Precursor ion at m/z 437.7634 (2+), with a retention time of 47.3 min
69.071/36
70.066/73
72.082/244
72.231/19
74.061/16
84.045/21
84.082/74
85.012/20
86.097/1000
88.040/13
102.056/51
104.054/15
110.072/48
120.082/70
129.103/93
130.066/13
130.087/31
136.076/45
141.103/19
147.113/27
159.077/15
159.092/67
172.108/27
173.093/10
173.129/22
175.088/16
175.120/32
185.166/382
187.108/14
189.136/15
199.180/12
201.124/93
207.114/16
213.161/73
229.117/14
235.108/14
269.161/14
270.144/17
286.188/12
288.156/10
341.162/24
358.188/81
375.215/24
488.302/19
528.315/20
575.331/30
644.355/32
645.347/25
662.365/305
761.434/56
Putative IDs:
1. IVSSIWR[+14.0157]: 90%
Modifications: methylation on R7
Molecular formula: C41H67N11O10
Calculated monoisotopic mass: 873.5072 Da
Precursor error: +5.7 ppm
Explained intensity: 74%
Bond coverage: 6 of 6
Precursor neutral mass: 873.512 Da
Residues whose order the peaks leave open: none
Identified fragments: y1 189.136; y2 375.215; y3 488.302; y4 575.331; y5 662.365; y6 761.434; b2 213.161; y1-NH3 172.108; y2-NH3 358.188; y5-H2O 644.355; y5-NH3 645.347; a2 185.166; SI-CO internal 173.129; VS internal 187.108; SI internal 201.124; SSI-H2O internal 270.144; SSI internal 288.156; immonium V 72.082; immonium L/I 86.097; immonium W 159.092

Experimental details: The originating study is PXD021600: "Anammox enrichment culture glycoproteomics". The study's record names Candidatus Kuenenia stuttgartensis and Candidatus Brocadia sapporoensis. The sample: material: enrichment culture biomass. Proteins were subjected to digestion with trypsin. Recorded with HCD fragmentation (instrument: Q Exactive).